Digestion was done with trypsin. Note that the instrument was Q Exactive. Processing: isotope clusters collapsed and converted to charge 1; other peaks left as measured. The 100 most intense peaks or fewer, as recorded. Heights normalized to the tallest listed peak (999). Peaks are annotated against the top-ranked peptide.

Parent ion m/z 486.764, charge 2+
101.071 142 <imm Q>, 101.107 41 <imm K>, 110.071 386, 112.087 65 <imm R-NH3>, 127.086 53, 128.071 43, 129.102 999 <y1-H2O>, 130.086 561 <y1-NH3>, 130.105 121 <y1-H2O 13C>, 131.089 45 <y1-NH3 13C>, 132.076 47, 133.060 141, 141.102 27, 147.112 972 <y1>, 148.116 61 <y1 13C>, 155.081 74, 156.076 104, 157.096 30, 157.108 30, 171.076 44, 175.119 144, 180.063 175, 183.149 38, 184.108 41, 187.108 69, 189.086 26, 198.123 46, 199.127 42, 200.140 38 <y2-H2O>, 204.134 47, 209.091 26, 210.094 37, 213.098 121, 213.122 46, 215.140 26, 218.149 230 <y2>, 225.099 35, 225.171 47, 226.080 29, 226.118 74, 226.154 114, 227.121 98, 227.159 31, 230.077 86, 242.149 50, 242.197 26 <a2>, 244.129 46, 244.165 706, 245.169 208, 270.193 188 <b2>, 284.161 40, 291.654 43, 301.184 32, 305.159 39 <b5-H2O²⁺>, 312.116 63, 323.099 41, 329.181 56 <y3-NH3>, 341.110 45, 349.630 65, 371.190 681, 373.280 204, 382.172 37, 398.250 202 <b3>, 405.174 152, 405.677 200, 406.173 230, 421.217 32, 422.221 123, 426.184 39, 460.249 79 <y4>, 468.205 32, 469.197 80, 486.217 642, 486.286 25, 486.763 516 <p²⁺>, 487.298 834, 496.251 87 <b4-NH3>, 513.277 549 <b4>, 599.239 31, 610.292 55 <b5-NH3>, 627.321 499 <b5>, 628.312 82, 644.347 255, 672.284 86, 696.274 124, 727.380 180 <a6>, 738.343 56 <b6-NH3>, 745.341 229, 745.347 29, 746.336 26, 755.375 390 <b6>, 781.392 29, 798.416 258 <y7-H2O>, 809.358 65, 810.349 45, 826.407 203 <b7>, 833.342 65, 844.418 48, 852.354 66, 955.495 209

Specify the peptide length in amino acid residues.
Number of residues: 8.

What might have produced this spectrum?
* RLQDNQAK (98%)